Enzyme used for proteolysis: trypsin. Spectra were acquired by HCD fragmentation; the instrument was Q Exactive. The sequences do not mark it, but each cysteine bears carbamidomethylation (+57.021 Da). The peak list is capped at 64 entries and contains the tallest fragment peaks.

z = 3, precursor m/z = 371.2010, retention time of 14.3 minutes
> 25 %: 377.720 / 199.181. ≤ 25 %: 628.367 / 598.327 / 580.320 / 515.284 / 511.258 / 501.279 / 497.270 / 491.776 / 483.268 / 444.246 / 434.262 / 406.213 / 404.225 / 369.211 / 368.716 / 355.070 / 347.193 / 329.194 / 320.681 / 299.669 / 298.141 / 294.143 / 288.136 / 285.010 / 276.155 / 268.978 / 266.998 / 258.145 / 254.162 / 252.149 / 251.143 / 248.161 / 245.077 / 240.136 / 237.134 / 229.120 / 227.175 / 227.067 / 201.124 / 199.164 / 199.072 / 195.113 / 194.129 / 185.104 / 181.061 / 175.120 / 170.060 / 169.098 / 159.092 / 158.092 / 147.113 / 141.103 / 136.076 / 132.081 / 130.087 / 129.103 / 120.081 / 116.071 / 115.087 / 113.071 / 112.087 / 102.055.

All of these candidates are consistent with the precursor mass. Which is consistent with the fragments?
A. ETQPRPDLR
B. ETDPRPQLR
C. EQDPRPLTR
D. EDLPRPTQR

D, i.e. EDLPRPTQR. b and y ion matches: 2 for A, 2 for B, 2 for C and 9 for D.

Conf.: 99%
Fragment assignments:
  377.720 y6++
  501.279 y4+
  434.262 y7++
  254.162 int(PR)
  329.194 y5++
  175.120 y1+
  252.149 y6+++
  369.211 y6-NH3++
  201.124 int(DL-CO)
  491.776 y8++
  102.055 a1+
  251.143 y4++
  320.681 y5-NH3++
  580.320 int(PRPTQ)
  112.087 R-NH3 immonium
  227.067 b2-H2O+
  483.268 y4-H2O+
  404.225 y3+
  229.120 int(DL)
  158.092 y1-NH3+
  368.716 y6-H2O++
  245.077 b2+